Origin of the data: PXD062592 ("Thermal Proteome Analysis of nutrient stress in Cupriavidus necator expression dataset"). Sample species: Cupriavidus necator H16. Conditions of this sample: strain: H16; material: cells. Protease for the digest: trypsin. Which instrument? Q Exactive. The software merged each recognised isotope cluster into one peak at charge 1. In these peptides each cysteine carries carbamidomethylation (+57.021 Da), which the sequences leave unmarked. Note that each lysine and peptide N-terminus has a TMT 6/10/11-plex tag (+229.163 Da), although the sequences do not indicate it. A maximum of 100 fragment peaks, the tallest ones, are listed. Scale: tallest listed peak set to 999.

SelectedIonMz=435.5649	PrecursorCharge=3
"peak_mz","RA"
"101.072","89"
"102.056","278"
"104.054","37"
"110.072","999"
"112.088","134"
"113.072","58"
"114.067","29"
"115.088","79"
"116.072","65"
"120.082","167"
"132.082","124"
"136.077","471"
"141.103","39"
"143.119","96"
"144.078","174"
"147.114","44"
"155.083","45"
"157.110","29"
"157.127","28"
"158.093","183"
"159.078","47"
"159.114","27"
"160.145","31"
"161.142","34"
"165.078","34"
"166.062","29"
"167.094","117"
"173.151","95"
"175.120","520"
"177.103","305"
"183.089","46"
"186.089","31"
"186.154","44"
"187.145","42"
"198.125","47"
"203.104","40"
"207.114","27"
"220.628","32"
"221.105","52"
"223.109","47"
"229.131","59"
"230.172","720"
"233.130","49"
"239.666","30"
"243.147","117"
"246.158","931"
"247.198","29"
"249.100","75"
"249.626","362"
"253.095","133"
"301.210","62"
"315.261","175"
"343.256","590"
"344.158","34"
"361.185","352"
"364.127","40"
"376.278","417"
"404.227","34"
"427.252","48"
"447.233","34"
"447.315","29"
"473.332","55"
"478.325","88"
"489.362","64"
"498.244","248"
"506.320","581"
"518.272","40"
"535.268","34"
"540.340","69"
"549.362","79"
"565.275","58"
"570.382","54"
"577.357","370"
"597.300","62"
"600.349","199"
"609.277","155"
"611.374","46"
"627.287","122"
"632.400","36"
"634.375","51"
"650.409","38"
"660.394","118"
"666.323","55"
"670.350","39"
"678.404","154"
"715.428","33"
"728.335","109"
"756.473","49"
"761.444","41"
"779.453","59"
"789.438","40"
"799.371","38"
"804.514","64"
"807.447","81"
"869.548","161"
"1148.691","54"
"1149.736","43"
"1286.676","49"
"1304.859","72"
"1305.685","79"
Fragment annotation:
y1 +R 175.120
y2 +A 246.158
y3 +D 361.185
y4 +H 498.244
y4^2+ 249.626
y5 +E 627.287
y6 +T 728.335
y7 +A 799.371
b1 +L 343.256
b2 +Y 506.320
b3 +A 577.357
b4 +T 678.404
b5 +E 807.447
y1-H2O 157.110
y1-NH3 158.093
y2-NH3 229.131
y3-NH3 344.158
y5-H2O 609.277
b4-H2O 660.394
b5-H2O 789.438
a1 315.261
a2 478.325
a3 549.362
a4 650.409
a5 779.453
internal-HD 253.095
Imm-E 102.056
Imm-H 110.072
Imm-R-NH3 112.088
Imm-Y 136.077
whole tag 230.172
Sequence: LYATEHDAR
Match confidence: 99%
Formula: C54[13C]4H90N15[15N]O18 | Calculated monoisotopic mass: 1303.6724 Da | Matched intensity: 64% | Bonds covered: 8 of 8 | Measured neutral mass: 1303.673 Da